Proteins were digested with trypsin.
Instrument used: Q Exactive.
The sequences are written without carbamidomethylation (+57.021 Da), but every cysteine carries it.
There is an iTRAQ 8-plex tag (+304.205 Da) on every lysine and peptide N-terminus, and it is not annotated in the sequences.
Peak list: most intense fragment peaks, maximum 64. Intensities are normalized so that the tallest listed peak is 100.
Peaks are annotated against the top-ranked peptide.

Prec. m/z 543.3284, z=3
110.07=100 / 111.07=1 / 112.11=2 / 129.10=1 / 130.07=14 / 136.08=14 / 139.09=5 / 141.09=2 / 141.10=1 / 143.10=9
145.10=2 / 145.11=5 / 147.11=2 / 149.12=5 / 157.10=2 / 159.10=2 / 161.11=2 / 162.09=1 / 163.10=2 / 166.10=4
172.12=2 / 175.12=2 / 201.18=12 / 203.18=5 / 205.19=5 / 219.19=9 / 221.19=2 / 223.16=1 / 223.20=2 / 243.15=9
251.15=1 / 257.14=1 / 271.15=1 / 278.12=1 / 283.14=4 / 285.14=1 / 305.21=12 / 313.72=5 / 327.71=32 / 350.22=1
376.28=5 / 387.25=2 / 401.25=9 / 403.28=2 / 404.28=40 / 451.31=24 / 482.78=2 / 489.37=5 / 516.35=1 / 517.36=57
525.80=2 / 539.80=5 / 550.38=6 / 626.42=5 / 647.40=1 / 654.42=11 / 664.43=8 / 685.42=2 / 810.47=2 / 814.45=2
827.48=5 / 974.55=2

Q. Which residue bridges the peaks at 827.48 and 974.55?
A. The two peaks differ by 147.07; this matches phenylalanine (F), residue mass 147.07.

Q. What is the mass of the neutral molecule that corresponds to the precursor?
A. It comes to 1626.963 Da, via (m/z − 1.00728) × 3.

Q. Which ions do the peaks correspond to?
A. immonium H (110.07); immonium Y (136.08); LH-CO internal (223.16); LH internal (251.15); tag ion (305.21); b3 2+ (327.71); a1 (376.28); b4 2+ (401.25); b1 (404.28); y1 (451.31); b5 2+ (482.78); a2 (489.37); b2 (517.36); b6 2+ (539.80); y2 (550.38); a3 (626.42); y3-NH3 (647.40); b3 (654.42); y3 (664.43); y4-NH3 (810.47); y4 (827.48); y5 (974.55)

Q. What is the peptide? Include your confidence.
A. VLHFYNVK (prob. 99%)

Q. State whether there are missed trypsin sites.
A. Missed cleavages: none.

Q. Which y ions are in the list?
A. y1, y2, y3, y4 and y5.

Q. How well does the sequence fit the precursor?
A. From the calculated m/z, 543.3309, an error of -4.5 ppm follows.